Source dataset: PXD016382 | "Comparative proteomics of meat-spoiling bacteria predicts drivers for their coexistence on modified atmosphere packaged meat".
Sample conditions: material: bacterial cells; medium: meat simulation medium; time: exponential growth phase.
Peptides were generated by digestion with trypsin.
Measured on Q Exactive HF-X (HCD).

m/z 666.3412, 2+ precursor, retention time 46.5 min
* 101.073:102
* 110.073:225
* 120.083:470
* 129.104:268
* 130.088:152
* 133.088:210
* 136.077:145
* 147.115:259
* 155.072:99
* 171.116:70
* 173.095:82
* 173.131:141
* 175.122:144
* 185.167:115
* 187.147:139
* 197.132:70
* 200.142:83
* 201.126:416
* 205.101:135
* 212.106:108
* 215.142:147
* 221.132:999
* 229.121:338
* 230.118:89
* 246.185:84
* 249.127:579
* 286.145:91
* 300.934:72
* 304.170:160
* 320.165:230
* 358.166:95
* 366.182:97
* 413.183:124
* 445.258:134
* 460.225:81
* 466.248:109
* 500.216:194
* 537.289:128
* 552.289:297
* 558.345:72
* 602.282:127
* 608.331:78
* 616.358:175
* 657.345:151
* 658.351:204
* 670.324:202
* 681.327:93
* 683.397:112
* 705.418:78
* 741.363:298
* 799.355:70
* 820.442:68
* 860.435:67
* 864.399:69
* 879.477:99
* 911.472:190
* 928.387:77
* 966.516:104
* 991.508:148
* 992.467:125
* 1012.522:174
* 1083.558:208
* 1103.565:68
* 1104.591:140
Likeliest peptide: EVHEEMLFAVK (strong)
Modifications: none
Molecular formula: C60H94N14O18S
Calculated monoisotopic mass: 1330.6591 Da
Error: +6.5 ppm
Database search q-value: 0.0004
Protein: Peptidyl-tRNA hydrolase (pth, A0AAW8R8D8)
Residues whose order the peaks leave open: E1-V2, E4-A9
Annotation:
* 101.073:102 [n/a]
* 110.073:225 [Imm-H]
* 120.083:470 [Imm-F]
* 129.104:268 [y1-H2O]
* 130.088:152 [y1-NH3]
* 133.088:210 [n/a]
* 136.077:145 [n/a]
* 147.115:259 [y1]
* 155.072:99 [n/a]
* 171.116:70 [n/a]
* 173.095:82 [n/a]
* 173.131:141 [n/a]
* 175.122:144 [n/a]
* 185.167:115 [n/a]
* 187.147:139 [n/a]
* 197.132:70 [n/a]
* 200.142:83 [n/a]
* 201.126:416 [a2]
* 205.101:135 [n/a]
* 212.106:108 [n/a]
* 215.142:147 [n/a]
* 221.132:999 [n/a]
* 229.121:338 [b2]
* 230.118:89 [n/a]
* 246.185:84 [y2]
* 249.127:579 [n/a]
* 286.145:91 [n/a]
* 300.934:72 [n/a]
* 304.170:160 [n/a]
* 320.165:230 [n/a]
* 358.166:95 [n/a]
* 366.182:97 [b3]
* 413.183:124 [n/a]
* 445.258:134 [n/a]
* 460.225:81 [n/a]
* 466.248:109 [n/a]
* 500.216:194 [n/a]
* 537.289:128 [n/a]
* 552.289:297 [y9 2+]
* 558.345:72 [n/a]
* 602.282:127 [n/a]
* 608.331:78 [n/a]
* 616.358:175 [n/a]
* 657.345:151 [precursor-H2O 2+]
* 658.351:204 [n/a]
* 670.324:202 [n/a]
* 681.327:93 [n/a]
* 683.397:112 [n/a]
* 705.418:78 [n/a]
* 741.363:298 [n/a]
* 799.355:70 [n/a]
* 820.442:68 [y7-NH3]
* 860.435:67 [n/a]
* 864.399:69 [n/a]
* 879.477:99 [n/a]
* 911.472:190 [n/a]
* 928.387:77 [n/a]
* 966.516:104 [y8]
* 991.508:148 [n/a]
* 992.467:125 [n/a]
* 1012.522:174 [n/a]
* 1083.558:208 [n/a]
* 1103.565:68 [y9]
* 1104.591:140 [n/a]